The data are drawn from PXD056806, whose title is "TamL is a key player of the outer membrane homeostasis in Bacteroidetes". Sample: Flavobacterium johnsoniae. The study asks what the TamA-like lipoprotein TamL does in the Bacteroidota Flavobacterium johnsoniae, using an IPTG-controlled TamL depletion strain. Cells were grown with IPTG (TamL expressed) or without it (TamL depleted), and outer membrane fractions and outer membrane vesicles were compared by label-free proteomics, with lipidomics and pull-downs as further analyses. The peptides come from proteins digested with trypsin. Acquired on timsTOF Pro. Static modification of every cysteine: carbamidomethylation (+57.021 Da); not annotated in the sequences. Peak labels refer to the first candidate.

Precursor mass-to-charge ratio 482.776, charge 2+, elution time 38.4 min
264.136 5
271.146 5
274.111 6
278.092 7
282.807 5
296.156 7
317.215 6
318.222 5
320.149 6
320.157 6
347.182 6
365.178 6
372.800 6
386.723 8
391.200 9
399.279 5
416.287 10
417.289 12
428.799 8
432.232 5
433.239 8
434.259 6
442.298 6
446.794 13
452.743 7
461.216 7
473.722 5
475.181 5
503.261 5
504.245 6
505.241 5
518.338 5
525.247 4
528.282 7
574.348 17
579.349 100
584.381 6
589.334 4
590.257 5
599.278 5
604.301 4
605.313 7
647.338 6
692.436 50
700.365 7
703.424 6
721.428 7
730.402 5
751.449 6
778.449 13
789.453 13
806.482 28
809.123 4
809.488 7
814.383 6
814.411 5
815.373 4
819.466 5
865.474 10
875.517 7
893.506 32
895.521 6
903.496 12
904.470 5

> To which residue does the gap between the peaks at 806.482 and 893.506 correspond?
Here the gap is 87.024, a match for serine (S) with its residue mass of 87.032.

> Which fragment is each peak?
317.215 is y3, 391.200 is int(NIY), 416.287 is y4, 579.349 is y5, 692.436 is y6, 789.453 is y7-17, 806.482 is y7, 893.506 is y8

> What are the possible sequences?
ASNIYVGLK
How sure: 99%

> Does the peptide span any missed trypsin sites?
None were missed.

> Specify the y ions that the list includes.
y3, y4, y5, y6, y7 and y8.